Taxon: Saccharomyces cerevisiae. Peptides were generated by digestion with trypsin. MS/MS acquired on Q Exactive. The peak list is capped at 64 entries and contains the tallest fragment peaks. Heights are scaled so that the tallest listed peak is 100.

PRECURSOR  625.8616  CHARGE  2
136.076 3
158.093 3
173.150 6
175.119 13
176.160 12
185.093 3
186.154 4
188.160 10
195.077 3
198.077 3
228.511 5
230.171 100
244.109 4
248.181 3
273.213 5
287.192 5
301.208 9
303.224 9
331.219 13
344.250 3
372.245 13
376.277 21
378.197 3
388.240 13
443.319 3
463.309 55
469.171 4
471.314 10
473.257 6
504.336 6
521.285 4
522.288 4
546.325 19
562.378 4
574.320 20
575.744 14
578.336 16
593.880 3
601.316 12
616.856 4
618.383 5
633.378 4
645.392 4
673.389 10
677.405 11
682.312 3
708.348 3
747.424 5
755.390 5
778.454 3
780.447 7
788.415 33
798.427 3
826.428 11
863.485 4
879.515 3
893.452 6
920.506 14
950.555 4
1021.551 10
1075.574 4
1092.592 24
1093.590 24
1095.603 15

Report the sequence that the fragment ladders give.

Converting the precursor at m/z 625.8616 (2+) to neutral mass gives 1249.709 Da.

The y series is read from the C-terminus and starts from water plus a proton (19.018):
y1 376.277: +357.259 = K(+229.16)
y2 463.309: +87.032 = S
y3 578.336: +115.027 = D
y4 677.405: +99.069 = V
y5 863.485: +186.080 = W
y6 920.506: +57.021 = G
MH+ minus the last y ion: 330.21 = T with the terminal +229.16

b series | from N-terminus | start H+ (1.007):
b1 331.219: +330.212 = T with the terminal +229.16
b2 388.240: +57.021 = G
b3 574.320: +186.080 = W
b4 673.389: +99.069 = V
b5 788.415: +115.026 = D
The gap from the last b ion to the whole peptide (MH+, less water) is 444.29, which corresponds to a mass that would fit K(+229.16) + S

Record: peptide (+229.16)-TGWVDSK(+229.16), matched; mass 1249.707 Da, calculated.

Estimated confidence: near certain
Peak annotations: y1+ 376.277, y2+ 463.309, y3+ 578.336, y4+ 677.405, y5+ 863.485, y6+ 920.506, b1+ 331.219, b2+ 388.240, b3+ 574.320, b4+ 673.389, b5+ 788.415, a1+ 303.224, a3+ 546.325, a4+ 645.392, precursor-H2O++ 616.856, intact tag 230.171